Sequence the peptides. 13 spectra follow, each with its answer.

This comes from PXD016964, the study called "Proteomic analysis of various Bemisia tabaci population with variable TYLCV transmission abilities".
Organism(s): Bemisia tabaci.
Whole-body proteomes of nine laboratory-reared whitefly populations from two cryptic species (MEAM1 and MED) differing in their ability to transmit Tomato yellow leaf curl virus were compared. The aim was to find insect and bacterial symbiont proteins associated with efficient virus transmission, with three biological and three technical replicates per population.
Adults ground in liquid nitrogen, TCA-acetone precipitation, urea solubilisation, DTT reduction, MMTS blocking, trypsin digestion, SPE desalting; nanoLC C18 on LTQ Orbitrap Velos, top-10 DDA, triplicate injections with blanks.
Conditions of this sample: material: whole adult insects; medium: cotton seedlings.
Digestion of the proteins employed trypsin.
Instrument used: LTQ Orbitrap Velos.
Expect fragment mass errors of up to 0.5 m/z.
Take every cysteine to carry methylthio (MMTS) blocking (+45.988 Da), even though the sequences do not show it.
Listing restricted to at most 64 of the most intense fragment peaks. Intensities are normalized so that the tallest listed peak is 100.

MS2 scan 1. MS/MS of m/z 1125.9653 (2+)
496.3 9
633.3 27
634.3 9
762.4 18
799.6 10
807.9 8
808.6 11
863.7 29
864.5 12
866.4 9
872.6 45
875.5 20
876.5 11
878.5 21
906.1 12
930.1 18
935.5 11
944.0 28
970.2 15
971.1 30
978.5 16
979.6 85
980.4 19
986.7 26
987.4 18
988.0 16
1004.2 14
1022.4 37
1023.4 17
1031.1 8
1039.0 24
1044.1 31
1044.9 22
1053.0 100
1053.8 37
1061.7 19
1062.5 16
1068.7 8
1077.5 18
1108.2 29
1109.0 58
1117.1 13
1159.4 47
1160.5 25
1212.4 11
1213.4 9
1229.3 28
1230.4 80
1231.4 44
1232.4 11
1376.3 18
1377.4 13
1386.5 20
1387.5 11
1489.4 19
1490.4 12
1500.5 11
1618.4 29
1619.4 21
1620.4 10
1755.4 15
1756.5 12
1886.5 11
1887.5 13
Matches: {"CENDENNGVAHFLEHMAFK": "90%"}
Peak labels:
496.3 9 ?
633.3 27 y5
634.3 9 y5 isotope
762.4 18 ?
799.6 10 ?
807.9 8 y14++
808.6 11 ?
863.7 29 ?
864.5 12 ?
866.4 9 ?
872.6 45 y15++
875.5 20 ?
876.5 11 ?
878.5 21 b15++
906.1 12 ?
930.1 18 y16++
935.5 11 ?
944.0 28 ?
970.2 15 ?
971.1 30 ?
978.5 16 ?
979.6 85 b17++
980.4 19 ?
986.7 26 ?
987.4 18 ?
988.0 16 ?
1004.2 14 b9-NH3
1022.4 37 y8
1023.4 17 y8 isotope
1031.1 8 ?
1039.0 24 ?
1044.1 31 ?
1044.9 22 ?
1053.0 100 b18++
1053.8 37 ?
1061.7 19 ?
1062.5 16 ?
1068.7 8 ?
1077.5 18 ?
1108.2 29 ?
1109.0 58 ?
1117.1 13 precursor-H2O++
1159.4 47 y9
1160.5 25 y9 isotope
1212.4 11 ?
1213.4 9 ?
1229.3 28 b11
1230.4 80 y10
1231.4 44 y10 isotope
1232.4 11 ?
1376.3 18 b12
1377.4 13 b12 isotope
1386.5 20 y12
1387.5 11 y12 isotope
1489.4 19 b13
1490.4 12 b13 isotope
1500.5 11 y13
1618.4 29 b14
1619.4 21 b14 isotope
1620.4 10 ?
1755.4 15 b15
1756.5 12 b15 isotope
1886.5 11 b16
1887.5 13 b16 isotope

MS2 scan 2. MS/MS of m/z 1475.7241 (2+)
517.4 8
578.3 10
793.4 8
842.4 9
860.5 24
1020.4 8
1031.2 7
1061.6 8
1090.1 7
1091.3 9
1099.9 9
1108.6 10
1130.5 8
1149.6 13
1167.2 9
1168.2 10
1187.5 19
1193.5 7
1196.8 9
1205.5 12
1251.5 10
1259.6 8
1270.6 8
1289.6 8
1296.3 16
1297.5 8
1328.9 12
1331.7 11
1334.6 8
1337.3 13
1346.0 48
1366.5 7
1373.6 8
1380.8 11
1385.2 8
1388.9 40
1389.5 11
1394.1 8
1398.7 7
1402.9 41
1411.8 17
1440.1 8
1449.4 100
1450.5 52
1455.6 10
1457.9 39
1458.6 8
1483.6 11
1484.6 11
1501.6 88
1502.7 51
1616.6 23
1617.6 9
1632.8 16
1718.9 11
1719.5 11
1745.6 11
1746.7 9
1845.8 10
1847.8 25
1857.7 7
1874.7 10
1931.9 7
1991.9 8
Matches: {"LFVSGLKDSEEEDLREYFSQFGNIK": "99%"}
Peak labels:
517.4 8 ?
578.3 10 y5
793.4 8 y7
842.4 9 b8-H2O
860.5 24 b8
1020.4 8 ?
1031.2 7 ?
1061.6 8 ?
1090.1 7 ?
1091.3 9 ?
1099.9 9 ?
1108.6 10 ?
1130.5 8 ?
1149.6 13 ?
1167.2 9 ?
1168.2 10 ?
1187.5 19 b11-H2O
1193.5 7 ?
1196.8 9 ?
1205.5 12 b11
1251.5 10 ?
1259.6 8 ?
1270.6 8 ?
1289.6 8 ?
1296.3 16 y22++
1297.5 8 ?
1328.9 12 ?
1331.7 11 ?
1334.6 8 b12
1337.3 13 ?
1346.0 48 y23++ or b23++
1366.5 7 ?
1373.6 8 ?
1380.8 11 ?
1385.2 8 ?
1388.9 40 y11
1389.5 11 ?
1394.1 8 ?
1398.7 7 ?
1402.9 41 b24++
1411.8 17 ?
1440.1 8 ?
1449.4 100 b13
1450.5 52 b13 isotope
1455.6 10 ?
1457.9 39 ?
1458.6 8 ?
1483.6 11 y12-H2O
1484.6 11 y12-H2O isotope
1501.6 88 y12
1502.7 51 y12 isotope
1616.6 23 y13
1617.6 9 y13 isotope
1632.8 16 ?
1718.9 11 b15
1719.5 11 ?
1745.6 11 y14
1746.7 9 y14 isotope
1845.8 10 ?
1847.8 25 b16
1857.7 7 y15-NH3
1874.7 10 y15
1931.9 7 ?
1991.9 8 ?

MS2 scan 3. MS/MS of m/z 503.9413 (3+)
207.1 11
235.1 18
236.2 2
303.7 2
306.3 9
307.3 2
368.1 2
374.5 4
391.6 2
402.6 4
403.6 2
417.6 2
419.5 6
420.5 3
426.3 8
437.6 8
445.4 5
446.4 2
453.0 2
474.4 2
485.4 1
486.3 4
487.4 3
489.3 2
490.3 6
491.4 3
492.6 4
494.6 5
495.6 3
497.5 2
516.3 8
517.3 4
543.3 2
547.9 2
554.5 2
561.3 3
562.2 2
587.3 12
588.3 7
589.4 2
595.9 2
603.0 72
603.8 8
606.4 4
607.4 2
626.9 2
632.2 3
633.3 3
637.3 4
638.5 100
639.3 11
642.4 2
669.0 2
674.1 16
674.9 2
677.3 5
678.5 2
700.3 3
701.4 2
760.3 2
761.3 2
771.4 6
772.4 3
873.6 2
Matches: {"YAAPAYPVAPAYKK": "99%"}
Peak labels:
207.1 11 a2
235.1 18 b2
236.2 2 ?
303.7 2 ?
306.3 9 b3
307.3 2 ?
368.1 2 ?
374.5 4 ?
391.6 2 ?
402.6 4 ?
403.6 2 ?
417.6 2 ?
419.5 6 ?
420.5 3 ?
426.3 8 ?
437.6 8 ?
445.4 5 ?
446.4 2 ?
453.0 2 ?
474.4 2 ?
485.4 1 ?
486.3 4 ?
487.4 3 ?
489.3 2 ?
490.3 6 ?
491.4 3 ?
492.6 4 ?
494.6 5 ?
495.6 3 ?
497.5 2 ?
516.3 8 ?
517.3 4 ?
543.3 2 ?
547.9 2 ?
554.5 2 ?
561.3 3 ?
562.2 2 ?
587.3 12 ?
588.3 7 ?
589.4 2 ?
595.9 2 ?
603.0 72 y11++
603.8 8 ?
606.4 4 y5
607.4 2 y5 isotope
626.9 2 ?
632.2 3 ?
633.3 3 ?
637.3 4 b6
638.5 100 y12++
639.3 11 ?
642.4 2 ?
669.0 2 ?
674.1 16 y13++
674.9 2 ?
677.3 5 y6
678.5 2 y6 isotope
700.3 3 ?
701.4 2 ?
760.3 2 ?
761.3 2 ?
771.4 6 ?
772.4 3 ?
873.6 2 y8

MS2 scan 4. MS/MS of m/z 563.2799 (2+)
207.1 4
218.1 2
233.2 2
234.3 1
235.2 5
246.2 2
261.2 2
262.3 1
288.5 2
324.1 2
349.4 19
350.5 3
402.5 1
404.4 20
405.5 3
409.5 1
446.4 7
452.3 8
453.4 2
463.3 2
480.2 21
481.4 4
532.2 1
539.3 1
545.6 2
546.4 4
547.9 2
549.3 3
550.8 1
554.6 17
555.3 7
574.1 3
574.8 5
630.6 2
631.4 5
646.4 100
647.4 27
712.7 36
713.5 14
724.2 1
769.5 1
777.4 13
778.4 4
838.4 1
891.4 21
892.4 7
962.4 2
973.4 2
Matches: {"YANMPFNLR": "99%"}
Peak labels:
207.1 4 a2
218.1 2 ?
233.2 2 ?
234.3 1 ?
235.2 5 b2
246.2 2 ?
261.2 2 ?
262.3 1 ?
288.5 2 ?
324.1 2 ?
349.4 19 ?
350.5 3 ?
402.5 1 ?
404.4 20 ?
405.5 3 ?
409.5 1 ?
446.4 7 y7++
452.3 8 a4
453.4 2 ?
463.3 2 b4-NH3
480.2 21 b4
481.4 4 b4 isotope
532.2 1 ?
539.3 1 ?
545.6 2 ?
546.4 4 ?
547.9 2 ?
549.3 3 ?
550.8 1 ?
554.6 17 precursor-H2O++
555.3 7 ?
574.1 3 ?
574.8 5 ?
630.6 2 ?
631.4 5 ?
646.4 100 y5
647.4 27 y5 isotope
712.7 36 ?
713.5 14 ?
724.2 1 ?
769.5 1 ?
777.4 13 y6
778.4 4 y6 isotope
838.4 1 b7
891.4 21 y7
892.4 7 y7 isotope
962.4 2 y8
973.4 2 ?

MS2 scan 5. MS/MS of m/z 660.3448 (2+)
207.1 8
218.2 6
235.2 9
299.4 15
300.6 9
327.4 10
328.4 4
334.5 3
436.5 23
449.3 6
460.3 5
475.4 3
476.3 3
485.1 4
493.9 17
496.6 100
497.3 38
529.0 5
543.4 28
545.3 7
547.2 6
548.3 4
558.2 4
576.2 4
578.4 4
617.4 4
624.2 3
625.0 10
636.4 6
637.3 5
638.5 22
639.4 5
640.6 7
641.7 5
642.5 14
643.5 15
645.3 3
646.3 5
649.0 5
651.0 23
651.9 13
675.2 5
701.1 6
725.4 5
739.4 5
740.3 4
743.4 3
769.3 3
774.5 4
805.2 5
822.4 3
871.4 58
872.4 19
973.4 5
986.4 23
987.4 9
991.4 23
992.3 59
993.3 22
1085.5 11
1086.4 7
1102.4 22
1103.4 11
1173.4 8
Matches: {"AYVDPVKAEEAK": "99%"}
Peak labels:
207.1 8 a2
218.2 6 ?
235.2 9 b2
299.4 15 ?
300.6 9 ?
327.4 10 ?
328.4 4 ?
334.5 3 ?
436.5 23 y8++
449.3 6 ?
460.3 5 ?
475.4 3 ?
476.3 3 ?
485.1 4 ?
493.9 17 y9++
496.6 100 ?
497.3 38 ?
529.0 5 ?
543.4 28 y10++
545.3 7 ?
547.2 6 y5
548.3 4 ?
558.2 4 ?
576.2 4 ?
578.4 4 ?
617.4 4 ?
624.2 3 ?
625.0 10 y11++
636.4 6 ?
637.3 5 ?
638.5 22 ?
639.4 5 ?
640.6 7 ?
641.7 5 ?
642.5 14 ?
643.5 15 ?
645.3 3 b6
646.3 5 ?
649.0 5 ?
651.0 23 precursor-H2O++
651.9 13 ?
675.2 5 y6
701.1 6 ?
725.4 5 ?
739.4 5 ?
740.3 4 ?
743.4 3 ?
769.3 3 ?
774.5 4 ?
805.2 5 ?
822.4 3 ?
871.4 58 y8
872.4 19 y8 isotope
973.4 5 b9
986.4 23 y9
987.4 9 y9 isotope
991.4 23 ?
992.3 59 ?
993.3 22 ?
1085.5 11 y10
1086.4 7 y10 isotope
1102.4 22 b10
1103.4 11 b10 isotope
1173.4 8 b11

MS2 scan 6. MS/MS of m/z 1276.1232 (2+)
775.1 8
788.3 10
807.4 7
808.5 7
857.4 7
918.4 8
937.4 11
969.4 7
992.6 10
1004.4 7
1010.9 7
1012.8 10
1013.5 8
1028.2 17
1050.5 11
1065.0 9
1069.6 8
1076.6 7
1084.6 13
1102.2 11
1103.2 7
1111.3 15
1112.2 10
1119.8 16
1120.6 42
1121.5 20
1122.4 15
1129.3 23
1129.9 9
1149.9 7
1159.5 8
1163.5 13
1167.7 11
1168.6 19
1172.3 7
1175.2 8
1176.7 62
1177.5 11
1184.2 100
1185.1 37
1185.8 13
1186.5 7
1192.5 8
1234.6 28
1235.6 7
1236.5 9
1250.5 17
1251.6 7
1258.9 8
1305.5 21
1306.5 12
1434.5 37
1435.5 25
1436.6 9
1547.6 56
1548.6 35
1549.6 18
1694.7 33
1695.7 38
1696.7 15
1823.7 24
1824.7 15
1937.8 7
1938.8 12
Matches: {"LAPRPQAEEELAELFENSMTIY": "99%"}
Peak labels:
775.1 8 ?
788.3 10 ?
807.4 7 ?
808.5 7 ?
857.4 7 ?
918.4 8 ?
937.4 11 ?
969.4 7 b17++
992.6 10 ?
1004.4 7 y8
1010.9 7 ?
1012.8 10 b18++
1013.5 8 ?
1028.2 17 ?
1050.5 11 ?
1065.0 9 ?
1069.6 8 ?
1076.6 7 ?
1084.6 13 ?
1102.2 11 ?
1103.2 7 ?
1111.3 15 ?
1112.2 10 ?
1119.8 16 ?
1120.6 42 ?
1121.5 20 ?
1122.4 15 ?
1129.3 23 ?
1129.9 9 ?
1149.9 7 ?
1159.5 8 ?
1163.5 13 ?
1167.7 11 ?
1168.6 19 ?
1172.3 7 ?
1175.2 8 ?
1176.7 62 ?
1177.5 11 ?
1184.2 100 y20++
1185.1 37 ?
1185.8 13 ?
1186.5 7 ?
1192.5 8 ?
1234.6 28 b11
1235.6 7 b11 isotope
1236.5 9 ?
1250.5 17 ?
1251.6 7 ?
1258.9 8 ?
1305.5 21 b12
1306.5 12 b12 isotope
1434.5 37 b13
1435.5 25 b13 isotope
1436.6 9 ?
1547.6 56 b14
1548.6 35 b14 isotope
1549.6 18 ?
1694.7 33 b15
1695.7 38 b15 isotope
1696.7 15 ?
1823.7 24 b16
1824.7 15 b16 isotope
1937.8 7 b17
1938.8 12 ?

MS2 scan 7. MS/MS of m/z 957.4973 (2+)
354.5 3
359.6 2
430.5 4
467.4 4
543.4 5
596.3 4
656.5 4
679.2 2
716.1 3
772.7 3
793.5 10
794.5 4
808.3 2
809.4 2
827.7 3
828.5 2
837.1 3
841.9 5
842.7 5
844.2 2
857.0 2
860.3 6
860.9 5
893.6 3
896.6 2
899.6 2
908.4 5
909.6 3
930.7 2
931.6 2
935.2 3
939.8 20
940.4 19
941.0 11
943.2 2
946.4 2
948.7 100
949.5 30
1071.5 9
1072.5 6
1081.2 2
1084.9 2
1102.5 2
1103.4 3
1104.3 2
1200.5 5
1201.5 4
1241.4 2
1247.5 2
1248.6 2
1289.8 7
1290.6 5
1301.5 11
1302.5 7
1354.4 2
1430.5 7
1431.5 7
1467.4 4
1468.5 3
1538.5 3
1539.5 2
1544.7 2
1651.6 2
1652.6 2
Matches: {"QNQIETEYDHLLALAR": "90%"}
Peak labels:
354.5 3 ?
359.6 2 ?
430.5 4 ?
467.4 4 ?
543.4 5 y5
596.3 4 b5-NH3
656.5 4 y6
679.2 2 ?
716.1 3 ?
772.7 3 ?
793.5 10 y7
794.5 4 y7 isotope
808.3 2 ?
809.4 2 ?
827.7 3 ?
828.5 2 ?
837.1 3 ?
841.9 5 ?
842.7 5 ?
844.2 2 ?
857.0 2 ?
860.3 6 ?
860.9 5 ?
893.6 3 y15++
896.6 2 ?
899.6 2 ?
908.4 5 y8
909.6 3 y8 isotope
930.7 2 ?
931.6 2 ?
935.2 3 ?
939.8 20 ?
940.4 19 ?
941.0 11 ?
943.2 2 ?
946.4 2 ?
948.7 100 precursor-H2O++
949.5 30 precursor-NH3++
1071.5 9 y9
1072.5 6 y9 isotope
1081.2 2 ?
1084.9 2 ?
1102.5 2 ?
1103.4 3 b9-H2O
1104.3 2 ?
1200.5 5 y10
1201.5 4 y10 isotope
1241.4 2 b10-NH3
1247.5 2 ?
1248.6 2 ?
1289.8 7 ?
1290.6 5 ?
1301.5 11 y11
1302.5 7 y11 isotope
1354.4 2 b11-NH3
1430.5 7 y12
1431.5 7 y12 isotope
1467.4 4 b12-NH3
1468.5 3 b12-NH3 isotope
1538.5 3 b13-NH3
1539.5 2 b13-NH3 isotope
1544.7 2 ?
1651.6 2 ?
1652.6 2 ?

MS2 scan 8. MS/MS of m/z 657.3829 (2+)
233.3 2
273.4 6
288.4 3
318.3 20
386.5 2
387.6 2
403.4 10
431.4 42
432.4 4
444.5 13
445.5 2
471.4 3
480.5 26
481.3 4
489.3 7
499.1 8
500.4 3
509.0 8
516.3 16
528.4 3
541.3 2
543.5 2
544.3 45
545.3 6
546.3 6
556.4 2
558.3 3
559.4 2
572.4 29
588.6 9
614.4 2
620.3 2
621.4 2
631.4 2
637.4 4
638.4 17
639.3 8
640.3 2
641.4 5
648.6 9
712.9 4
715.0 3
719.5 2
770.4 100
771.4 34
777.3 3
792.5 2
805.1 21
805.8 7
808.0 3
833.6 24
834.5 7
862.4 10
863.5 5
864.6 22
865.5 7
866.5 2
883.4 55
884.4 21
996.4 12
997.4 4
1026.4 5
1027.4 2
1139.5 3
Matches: {"GLFLIDPNGVLR": "99%"}
Peak labels:
233.3 2 ?
273.4 6 ?
288.4 3 ?
318.3 20 b3
386.5 2 ?
387.6 2 ?
403.4 10 a4
431.4 42 b4
432.4 4 b4 isotope
444.5 13 y4
445.5 2 y4 isotope
471.4 3 ?
480.5 26 ?
481.3 4 ?
489.3 7 ?
499.1 8 y9++
500.4 3 ?
509.0 8 ?
516.3 16 a5
528.4 3 ?
541.3 2 y5-NH3
543.5 2 ?
544.3 45 b5
545.3 6 b5 isotope
546.3 6 ?
556.4 2 ?
558.3 3 y5
559.4 2 ?
572.4 29 y10++
588.6 9 ?
614.4 2 ?
620.3 2 ?
621.4 2 ?
631.4 2 a6
637.4 4 y6-H2O
638.4 17 y6-NH3
639.3 8 y6-NH3 isotope
640.3 2 ?
641.4 5 b6-H2O
648.6 9 precursor-H2O++
712.9 4 ?
715.0 3 ?
719.5 2 ?
770.4 100 y7
771.4 34 y7 isotope
777.3 3 ?
792.5 2 ?
805.1 21 ?
805.8 7 ?
808.0 3 ?
833.6 24 ?
834.5 7 ?
862.4 10 ?
863.5 5 ?
864.6 22 ?
865.5 7 ?
866.5 2 ?
883.4 55 y8
884.4 21 y8 isotope
996.4 12 y9
997.4 4 y9 isotope
1026.4 5 b10
1027.4 2 b10 isotope
1139.5 3 b11

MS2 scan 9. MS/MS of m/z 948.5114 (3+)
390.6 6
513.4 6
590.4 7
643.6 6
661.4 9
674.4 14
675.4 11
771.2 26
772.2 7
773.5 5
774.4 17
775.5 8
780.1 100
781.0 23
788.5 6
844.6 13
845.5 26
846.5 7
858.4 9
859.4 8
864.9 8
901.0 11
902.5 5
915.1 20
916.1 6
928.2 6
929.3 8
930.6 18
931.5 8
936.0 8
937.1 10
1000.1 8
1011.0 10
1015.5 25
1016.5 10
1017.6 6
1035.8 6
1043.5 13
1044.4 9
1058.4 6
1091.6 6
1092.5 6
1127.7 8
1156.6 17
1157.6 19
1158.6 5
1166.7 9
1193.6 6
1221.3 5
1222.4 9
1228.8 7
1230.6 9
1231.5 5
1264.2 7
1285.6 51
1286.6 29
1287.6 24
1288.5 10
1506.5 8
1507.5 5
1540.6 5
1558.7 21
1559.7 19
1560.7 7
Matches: {"NGVLKPGYTIIEPSSGNTGIALAMAAAVK": "99%"}
Peak labels:
390.6 6 ?
513.4 6 ?
590.4 7 y6
643.6 6 ?
661.4 9 y7
674.4 14 ?
675.4 11 ?
771.2 26 ?
772.2 7 ?
773.5 5 ?
774.4 17 y8
775.5 8 y8 isotope
780.1 100 y17++
781.0 23 ?
788.5 6 ?
844.6 13 y18++
845.5 26 y9
846.5 7 y9 isotope
858.4 9 y26+++
859.4 8 ?
864.9 8 b17++
901.0 11 y19++
902.5 5 ?
915.1 20 b18++
916.1 6 ?
928.2 6 ?
929.3 8 ?
930.6 18 ?
931.5 8 ?
936.0 8 ?
937.1 10 ?
1000.1 8 b20++
1011.0 10 ?
1015.5 25 y11
1016.5 10 y11 isotope
1017.6 6 ?
1035.8 6 ?
1043.5 13 b10
1044.4 9 b10 isotope
1058.4 6 ?
1091.6 6 ?
1092.5 6 ?
1127.7 8 b23++
1156.6 17 b11
1157.6 19 y24-H2O++
1158.6 5 ?
1166.7 9 y24++
1193.6 6 ?
1221.3 5 ?
1222.4 9 ?
1228.8 7 b25++
1230.6 9 y13
1231.5 5 y13 isotope
1264.2 7 b26++
1285.6 51 b12
1286.6 29 b12 isotope
1287.6 24 ?
1288.5 10 ?
1506.5 8 ?
1507.5 5 ?
1540.6 5 ?
1558.7 21 y17
1559.7 19 y17 isotope
1560.7 7 ?

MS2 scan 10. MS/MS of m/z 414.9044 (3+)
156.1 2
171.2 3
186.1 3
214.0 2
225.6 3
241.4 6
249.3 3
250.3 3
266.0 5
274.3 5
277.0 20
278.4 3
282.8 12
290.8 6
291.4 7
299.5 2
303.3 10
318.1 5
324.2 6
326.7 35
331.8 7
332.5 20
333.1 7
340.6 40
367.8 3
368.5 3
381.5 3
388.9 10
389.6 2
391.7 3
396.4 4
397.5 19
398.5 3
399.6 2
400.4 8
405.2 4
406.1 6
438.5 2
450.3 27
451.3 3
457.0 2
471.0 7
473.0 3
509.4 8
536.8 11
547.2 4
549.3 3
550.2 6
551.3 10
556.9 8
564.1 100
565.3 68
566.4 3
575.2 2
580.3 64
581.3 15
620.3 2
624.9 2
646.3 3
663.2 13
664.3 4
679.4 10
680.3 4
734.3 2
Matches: {"LGKPIAVNFFH": "99%"}
Peak labels:
156.1 2 y1
171.2 3 b2
186.1 3 ?
214.0 2 ?
225.6 3 ?
241.4 6 ?
249.3 3 ?
250.3 3 ?
266.0 5 ?
274.3 5 ?
277.0 20 ?
278.4 3 ?
282.8 12 y4++
290.8 6 ?
291.4 7 ?
299.5 2 ?
303.3 10 y2
318.1 5 ?
324.2 6 ?
326.7 35 ?
331.8 7 ?
332.5 20 y5++
333.1 7 ?
340.6 40 b7++
367.8 3 ?
368.5 3 ?
381.5 3 ?
388.9 10 ?
389.6 2 ?
391.7 3 ?
396.4 4 ?
397.5 19 b8++
398.5 3 ?
399.6 2 ?
400.4 8 ?
405.2 4 ?
406.1 6 ?
438.5 2 ?
450.3 27 y3
451.3 3 y3 isotope
457.0 2 ?
471.0 7 ?
473.0 3 ?
509.4 8 b5
536.8 11 y9++
547.2 4 ?
549.3 3 ?
550.2 6 ?
551.3 10 ?
556.9 8 ?
564.1 100 y4
565.3 68 ?
566.4 3 ?
575.2 2 ?
580.3 64 b6
581.3 15 b6 isotope
620.3 2 ?
624.9 2 ?
646.3 3 ?
663.2 13 y5
664.3 4 y5 isotope
679.4 10 b7
680.3 4 b7 isotope
734.3 2 y6

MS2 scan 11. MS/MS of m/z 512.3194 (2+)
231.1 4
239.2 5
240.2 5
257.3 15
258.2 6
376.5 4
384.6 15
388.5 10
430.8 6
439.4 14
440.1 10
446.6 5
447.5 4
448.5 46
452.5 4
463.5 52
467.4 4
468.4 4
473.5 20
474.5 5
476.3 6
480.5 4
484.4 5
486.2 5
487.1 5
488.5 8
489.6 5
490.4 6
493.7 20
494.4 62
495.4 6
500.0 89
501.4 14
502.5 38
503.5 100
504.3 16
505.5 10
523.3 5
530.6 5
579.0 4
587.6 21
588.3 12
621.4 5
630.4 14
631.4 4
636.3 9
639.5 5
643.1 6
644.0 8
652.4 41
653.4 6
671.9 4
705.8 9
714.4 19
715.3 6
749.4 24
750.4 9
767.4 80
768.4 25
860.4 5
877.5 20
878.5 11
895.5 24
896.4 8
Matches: {"KKHEIIQK": "99%"}
Peak labels:
231.1 4 ?
239.2 5 b2-H2O
240.2 5 b2-NH3
257.3 15 b2
258.2 6 ?
376.5 4 ?
384.6 15 ?
388.5 10 y3
430.8 6 ?
439.4 14 b7++ or y7-H2O++
440.1 10 ?
446.6 5 ?
447.5 4 ?
448.5 46 y7++
452.5 4 ?
463.5 52 ?
467.4 4 ?
468.4 4 ?
473.5 20 ?
474.5 5 ?
476.3 6 ?
480.5 4 ?
484.4 5 ?
486.2 5 ?
487.1 5 ?
488.5 8 ?
489.6 5 ?
490.4 6 ?
493.7 20 ?
494.4 62 ?
495.4 6 ?
500.0 89 ?
501.4 14 y4
502.5 38 ?
503.5 100 precursor-H2O++
504.3 16 ?
505.5 10 ?
523.3 5 b4
530.6 5 ?
579.0 4 ?
587.6 21 ?
588.3 12 ?
621.4 5 ?
630.4 14 y5
631.4 4 y5 isotope
636.3 9 b5
639.5 5 ?
643.1 6 ?
644.0 8 ?
652.4 41 ?
653.4 6 ?
671.9 4 ?
705.8 9 ?
714.4 19 ?
715.3 6 ?
749.4 24 b6
750.4 9 b6 isotope
767.4 80 y6
768.4 25 y6 isotope
860.4 5 b7-NH3
877.5 20 b7
878.5 11 b7 isotope
895.5 24 y7
896.4 8 y7 isotope

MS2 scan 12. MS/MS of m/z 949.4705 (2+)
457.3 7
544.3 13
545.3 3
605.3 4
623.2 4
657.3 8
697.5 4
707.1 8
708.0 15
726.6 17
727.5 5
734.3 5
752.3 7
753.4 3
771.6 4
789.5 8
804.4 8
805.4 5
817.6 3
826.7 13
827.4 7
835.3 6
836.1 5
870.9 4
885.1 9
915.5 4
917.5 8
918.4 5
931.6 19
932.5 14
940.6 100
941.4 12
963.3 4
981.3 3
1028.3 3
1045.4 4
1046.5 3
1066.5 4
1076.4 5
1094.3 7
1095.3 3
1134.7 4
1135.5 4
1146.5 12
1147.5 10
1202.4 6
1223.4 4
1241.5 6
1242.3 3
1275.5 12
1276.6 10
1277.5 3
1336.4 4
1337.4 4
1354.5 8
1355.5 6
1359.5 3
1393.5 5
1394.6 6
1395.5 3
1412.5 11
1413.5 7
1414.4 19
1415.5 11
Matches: {"EVQEHETQLFLSYFK": "99%"}
Peak labels:
457.3 7 y3
544.3 13 y4
545.3 3 y4 isotope
605.3 4 b5-H2O
623.2 4 b5
657.3 8 y5
697.5 4 ?
707.1 8 y11++
708.0 15 ?
726.6 17 ?
727.5 5 ?
734.3 5 b6-H2O
752.3 7 b6
753.4 3 b6 isotope
771.6 4 ?
789.5 8 ?
804.4 8 y6
805.4 5 y6 isotope
817.6 3 ?
826.7 13 ?
827.4 7 ?
835.3 6 ?
836.1 5 ?
870.9 4 ?
885.1 9 y14++
915.5 4 ?
917.5 8 y7
918.4 5 y7 isotope
931.6 19 ?
932.5 14 ?
940.6 100 precursor-H2O++
941.4 12 ?
963.3 4 b8-H2O
981.3 3 b8
1028.3 3 ?
1045.4 4 y8
1046.5 3 y8 isotope
1066.5 4 a9
1076.4 5 b9-H2O
1094.3 7 b9
1095.3 3 b9 isotope
1134.7 4 ?
1135.5 4 ?
1146.5 12 y9
1147.5 10 y9 isotope
1202.4 6 ?
1223.4 4 b10-H2O
1241.5 6 b10
1242.3 3 b10 isotope
1275.5 12 y10
1276.6 10 y10 isotope
1277.5 3 ?
1336.4 4 ?
1337.4 4 ?
1354.5 8 b11
1355.5 6 b11 isotope
1359.5 3 ?
1393.5 5 ?
1394.6 6 ?
1395.5 3 ?
1412.5 11 y11
1413.5 7 y11 isotope
1414.4 19 ?
1415.5 11 ?

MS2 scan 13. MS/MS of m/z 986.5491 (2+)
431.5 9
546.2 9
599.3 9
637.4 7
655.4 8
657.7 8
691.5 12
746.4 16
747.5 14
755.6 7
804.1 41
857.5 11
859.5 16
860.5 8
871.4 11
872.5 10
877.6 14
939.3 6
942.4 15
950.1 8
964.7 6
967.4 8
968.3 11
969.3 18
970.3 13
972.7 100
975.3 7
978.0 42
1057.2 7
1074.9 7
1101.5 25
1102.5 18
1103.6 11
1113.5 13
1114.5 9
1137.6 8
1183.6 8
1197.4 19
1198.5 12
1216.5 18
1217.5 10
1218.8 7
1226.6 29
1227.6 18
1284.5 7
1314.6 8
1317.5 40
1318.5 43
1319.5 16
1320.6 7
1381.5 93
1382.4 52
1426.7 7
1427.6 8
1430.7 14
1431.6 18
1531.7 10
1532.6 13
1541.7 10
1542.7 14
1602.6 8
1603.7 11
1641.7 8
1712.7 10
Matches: {"KLQATITDLELSLDVANK": "99%"}
Peak labels:
431.5 9 ?
546.2 9 y5
599.3 9 ?
637.4 7 b6-H2O
655.4 8 b6
657.7 8 ?
691.5 12 ?
746.4 16 y7
747.5 14 ?
755.6 7 ?
804.1 41 ?
857.5 11 ?
859.5 16 y8
860.5 8 y8 isotope
871.4 11 b8
872.5 10 ?
877.6 14 ?
939.3 6 ?
942.4 15 ?
950.1 8 ?
964.7 6 ?
967.4 8 b9-NH3
968.3 11 ?
969.3 18 ?
970.3 13 ?
972.7 100 ?
975.3 7 ?
978.0 42 ?
1057.2 7 ?
1074.9 7 ?
1101.5 25 y10
1102.5 18 y10 isotope
1103.6 11 ?
1113.5 13 b10
1114.5 9 b10 isotope
1137.6 8 ?
1183.6 8 ?
1197.4 19 ?
1198.5 12 ?
1216.5 18 y11
1217.5 10 y11 isotope
1218.8 7 ?
1226.6 29 b11
1227.6 18 b11 isotope
1284.5 7 ?
1314.6 8 ?
1317.5 40 y12
1318.5 43 ?
1319.5 16 ?
1320.6 7 ?
1381.5 93 ?
1382.4 52 ?
1426.7 7 b13
1427.6 8 ?
1430.7 14 y13
1431.6 18 ?
1531.7 10 y14
1532.6 13 ?
1541.7 10 b14
1542.7 14 ?
1602.6 8 y15
1603.7 11 ?
1641.7 8 ?
1712.7 10 ?